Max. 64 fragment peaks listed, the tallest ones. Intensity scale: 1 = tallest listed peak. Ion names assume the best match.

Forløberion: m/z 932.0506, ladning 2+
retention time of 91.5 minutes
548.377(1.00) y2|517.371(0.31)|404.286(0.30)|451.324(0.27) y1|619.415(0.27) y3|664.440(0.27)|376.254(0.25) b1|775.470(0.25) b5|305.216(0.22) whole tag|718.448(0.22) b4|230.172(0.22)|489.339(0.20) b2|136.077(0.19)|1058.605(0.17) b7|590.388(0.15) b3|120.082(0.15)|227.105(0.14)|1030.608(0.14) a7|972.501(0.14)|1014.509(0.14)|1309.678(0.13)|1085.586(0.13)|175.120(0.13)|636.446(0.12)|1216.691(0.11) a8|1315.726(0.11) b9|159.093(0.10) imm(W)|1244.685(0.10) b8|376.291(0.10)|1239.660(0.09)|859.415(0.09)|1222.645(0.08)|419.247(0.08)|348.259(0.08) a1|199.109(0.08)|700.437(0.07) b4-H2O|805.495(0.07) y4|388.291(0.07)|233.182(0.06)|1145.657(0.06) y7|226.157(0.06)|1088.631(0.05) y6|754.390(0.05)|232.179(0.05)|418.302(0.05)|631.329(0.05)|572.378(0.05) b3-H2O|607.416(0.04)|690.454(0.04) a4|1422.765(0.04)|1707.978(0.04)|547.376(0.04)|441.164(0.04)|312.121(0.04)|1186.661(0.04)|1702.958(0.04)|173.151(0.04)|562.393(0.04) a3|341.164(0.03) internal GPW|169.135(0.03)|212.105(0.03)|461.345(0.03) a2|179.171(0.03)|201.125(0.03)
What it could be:
- (tmtpro)-ALTQGPWWAPK(tmtpro), probability 99%
Molecular formula: C77[13C]14H137N17[15N]4O20; Precursor error: +8.9 ppm; Explained intensity: 52%; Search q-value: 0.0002; Protein: 1-phosphatidylinositol 4,5-bisphosphate phosphodiesterase delta-1 (Plcd1, Q8R3B1); Neutral mass: 1862.087 Da

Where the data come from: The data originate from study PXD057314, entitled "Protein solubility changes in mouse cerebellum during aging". The analysed material came from Mus musculus. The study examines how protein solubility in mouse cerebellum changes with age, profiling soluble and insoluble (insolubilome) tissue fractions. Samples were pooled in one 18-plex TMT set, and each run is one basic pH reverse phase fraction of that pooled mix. Tissue fractions separated on short gels, in-gel trypsin digestion, TMT 18-plex labelling, pooling, basic pH RP offline fractionation, then nano C18 RP LC-MS/MS (90 min) on Orbitrap Exploris 480 in data-dependent HCD mode. Sample details: run type: fraction series; material: cerebellum; fraction: 42. Proteolysis: trypsin. Which instrument and fragmentation? Orbitrap Exploris 480 and HCD.